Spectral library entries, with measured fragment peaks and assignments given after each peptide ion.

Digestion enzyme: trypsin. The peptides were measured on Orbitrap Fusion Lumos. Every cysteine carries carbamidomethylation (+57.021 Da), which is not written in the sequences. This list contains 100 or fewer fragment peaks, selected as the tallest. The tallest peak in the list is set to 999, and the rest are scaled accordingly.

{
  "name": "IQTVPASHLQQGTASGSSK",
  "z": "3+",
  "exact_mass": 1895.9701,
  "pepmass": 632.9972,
  "mass_to_charge": [101.07, 110.07, 129.10, 131.12, 141.10, 147.11, 169.10, 173.13, 201.12, 208.10, 212.10, 214.15, 225.10, 225.12, 230.11, 234.14, 242.15, 256.13, 266.15, 311.17, 321.18, 325.18, 338.18, 343.20, 365.19, 375.18, 378.20, 393.19, 424.26, 465.23, 478.28, 506.27, 536.27, 575.28, 583.30, 583.62, 635.32, 637.31, 694.33, 762.39, 778.90, 805.37, 822.40, 932.45, 933.43, 950.45, 1063.54, 1200.59, 1222.58, 1264.68, 1287.63, 1358.66, 1419.69, 1437.70, 1455.72, 1455.73, 1554.78, 1637.81, 1655.83, 1765.89, 1766.87],
  "abundance": [11, 15, 21, 103, 10, 21, 10, 60, 14, 26, 14, 10, 23, 56, 20, 33, 154, 19, 10, 11, 19, 82, 10, 56, 19, 11, 27, 36, 25, 53, 24, 56, 31, 10, 12, 12, 14, 14, 73, 22, 11, 36, 67, 15, 56, 101, 88, 98, 11, 179, 103, 66, 31, 173, 999, 44, 78, 27, 124, 65, 87],
  "assignment": ["immonium Q", "immonium H", "y1-H2O", "", "PA-CO internal", "y1", "PA internal", "TV-CO internal", "TV internal", "", "QT-H2O internal", "a2", "SH internal", "b2-NH3", "QT internal", "y2", "b2", "PAS internal", "", "", "y3", "b3-H2O", "SHL internal", "b3", "", "", "y4", "PASH internal", "b4-H2O", "y5", "", "PASHL internal", "y6", "", "", "", "", "y7", "y8", "", "", "y9-NH3", "y9", "", "y10-NH3", "y10", "y11", "y12", "", "", "y13", "y14", "", "y15-H2O", "y15", "", "y16", "y17-H2O", "y17", "y18-H2O", "y18-NH3"]
}
Match confidence: firm, 99%

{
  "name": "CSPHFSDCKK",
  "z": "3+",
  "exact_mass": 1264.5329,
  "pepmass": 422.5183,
  "mass_to_charge": [101.01, 110.07, 111.05, 111.09, 112.04, 112.09, 116.02, 120.07, 120.08, 129.07, 129.10, 130.09, 133.03, 133.04, 133.06, 136.08, 141.10, 147.11, 147.43, 157.04, 157.06, 157.10, 158.03, 159.09, 161.04, 162.10, 166.06, 175.05, 175.12, 185.04, 185.09, 195.09, 199.11, 203.05, 207.12, 209.61, 218.12, 218.59, 219.08, 220.07, 224.12, 227.60, 231.04, 235.12, 237.13, 241.59, 248.07, 249.16, 257.14, 271.12, 275.21, 276.06, 285.13, 289.13, 291.14, 304.14, 307.14, 322.15, 323.14, 327.11, 340.16, 341.18, 350.13, 359.20, 363.10, 382.19, 391.20, 418.21, 435.24, 437.16, 444.22, 454.19, 465.15, 482.18, 487.19, 500.74, 501.23, 509.21, 510.17, 550.27, 566.22, 584.24, 602.25, 612.22, 619.29, 637.29, 644.33, 647.23, 648.22, 708.35, 743.77, 766.36, 775.33, 784.36, 814.29, 831.31, 903.41, 921.42, 968.31, 1018.47],
  "abundance": [26, 665, 55, 28, 26, 34, 136, 39, 539, 99, 999, 300, 33, 502, 26, 78, 29, 599, 26, 49, 131, 44, 128, 37, 73, 28, 190, 189, 91, 79, 31, 37, 31, 274, 220, 58, 222, 53, 46, 370, 32, 101, 34, 614, 26, 69, 96, 235, 141, 73, 141, 87, 153, 202, 71, 86, 126, 50, 52, 46, 57, 37, 47, 108, 46, 48, 252, 42, 365, 123, 58, 61, 162, 157, 143, 56, 34, 56, 53, 158, 36, 114, 47, 54, 35, 521, 160, 54, 33, 37, 32, 70, 91, 636, 106, 36, 112, 913, 31, 251],
  "assignment": ["", "immonium H", "", "", "", "", "", "", "immonium F", "", "y1-H2O", "y1-NH3", "", "a1", "", "", "", "y1", "", "", "", "SP-CO internal", "", "", "", "", "", "", "", "", "SP internal", "", "", "", "PH-CO internal", "y3-NH3^2", "y3^2", "", "", "a2", "", "", "", "PH internal", "", "b4^2", "b2", "", "HF-CO internal", "", "y2", "DC internal", "HF internal", "CK internal", "", "SPH-H2O internal", "", "SPH internal", "", "b3-H2O", "", "", "", "", "SDC internal", "PHF internal", "", "y3-NH3", "y3", "", "", "a4", "", "b4", "HFSD internal", "y8-H2O^2", "", "", "", "y4", "", "", "", "", "y5-H2O", "y5", "", "", "", "", "", "y6-H2O", "", "y6", "", "b7", "y7-H2O", "y7", "", "y8"]
}
Match confidence: firm, 99%